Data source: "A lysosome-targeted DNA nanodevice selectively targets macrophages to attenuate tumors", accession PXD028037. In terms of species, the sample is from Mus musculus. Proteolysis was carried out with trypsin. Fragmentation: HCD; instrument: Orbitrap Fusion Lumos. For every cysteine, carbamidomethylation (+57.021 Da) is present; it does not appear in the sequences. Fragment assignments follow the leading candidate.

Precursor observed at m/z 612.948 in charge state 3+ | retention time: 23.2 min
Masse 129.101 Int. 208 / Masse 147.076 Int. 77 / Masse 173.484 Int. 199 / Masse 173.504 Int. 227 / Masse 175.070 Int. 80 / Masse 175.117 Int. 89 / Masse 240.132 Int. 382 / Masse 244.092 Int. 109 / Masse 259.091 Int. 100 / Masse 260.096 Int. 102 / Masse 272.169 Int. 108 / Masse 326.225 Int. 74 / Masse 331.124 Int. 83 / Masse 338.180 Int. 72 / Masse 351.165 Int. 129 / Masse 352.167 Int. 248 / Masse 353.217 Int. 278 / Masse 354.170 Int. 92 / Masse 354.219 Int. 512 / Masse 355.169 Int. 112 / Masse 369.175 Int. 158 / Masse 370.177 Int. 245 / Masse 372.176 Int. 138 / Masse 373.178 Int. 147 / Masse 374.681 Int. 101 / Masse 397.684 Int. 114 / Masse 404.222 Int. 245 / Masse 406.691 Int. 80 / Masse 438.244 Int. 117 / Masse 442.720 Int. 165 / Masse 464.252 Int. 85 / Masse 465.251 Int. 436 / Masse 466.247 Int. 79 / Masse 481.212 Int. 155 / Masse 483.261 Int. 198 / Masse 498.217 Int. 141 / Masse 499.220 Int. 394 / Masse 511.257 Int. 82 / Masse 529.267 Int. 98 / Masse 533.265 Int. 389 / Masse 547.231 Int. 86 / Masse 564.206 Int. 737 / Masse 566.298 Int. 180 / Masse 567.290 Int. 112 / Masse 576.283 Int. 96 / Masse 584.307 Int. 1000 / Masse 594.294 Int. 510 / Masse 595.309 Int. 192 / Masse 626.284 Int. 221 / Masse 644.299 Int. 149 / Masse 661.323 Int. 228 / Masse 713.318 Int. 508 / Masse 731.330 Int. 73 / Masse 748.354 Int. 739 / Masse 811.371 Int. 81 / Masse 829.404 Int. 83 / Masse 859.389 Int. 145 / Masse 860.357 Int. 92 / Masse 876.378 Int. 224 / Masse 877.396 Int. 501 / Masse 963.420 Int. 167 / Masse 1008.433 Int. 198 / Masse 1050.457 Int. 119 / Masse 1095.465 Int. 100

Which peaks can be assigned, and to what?
175.117 is y1 +R | 404.222 is y3 +TQ | 533.265 is y4 +E | 661.323 is y5 +Q | 748.354 is y6 +S | 374.681 is y6^2+ | 877.396 is y7 +E | 1008.433 is y8 +M | 1095.465 is y9 +S | 644.299 is y5-NH3 | 731.330 is y6-NH3 | 859.389 is y7-H2O

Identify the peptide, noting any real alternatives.
NKHFNTSMESQETQR - confident